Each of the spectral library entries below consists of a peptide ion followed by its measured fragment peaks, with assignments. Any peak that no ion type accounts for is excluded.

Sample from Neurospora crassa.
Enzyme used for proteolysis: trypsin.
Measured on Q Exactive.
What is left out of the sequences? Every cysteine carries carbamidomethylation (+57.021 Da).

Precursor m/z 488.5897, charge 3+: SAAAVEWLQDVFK
-----
[102.056,19] = E immonium
[120.081,74] = F immonium
[129.103,50] = y_1-H2O+
[130.087,18] = y_1-NH3+
[131.082,75] = a_2+
[143.118,20] = internal AV-CO
[147.113,35] = y_1+
[159.077,38] = b_2+
[159.092,100] = W immonium
[171.114,14] = internal AV
[201.124,13] = internal VE-CO
[229.119,17] = internal VE
[230.114,44] = b_3+
[242.151,21] = internal LQ
[244.094,22] = internal QD
[283.141,24] = b_4-H2O+
[294.182,44] = y_2+
[301.152,38] = b_4+
[343.162,16] = internal QDV
[357.177,22] = internal LQD
[393.250,17] = y_3+
[400.220,16] = b_5+
[508.280,21] = y_4+
[618.323,13] = y_5-H2O+
[619.308,26] = y_5-NH3+
[636.339,32] = y_5+
[749.421,30] = y_6+
-----
Estimated confidence: 0.99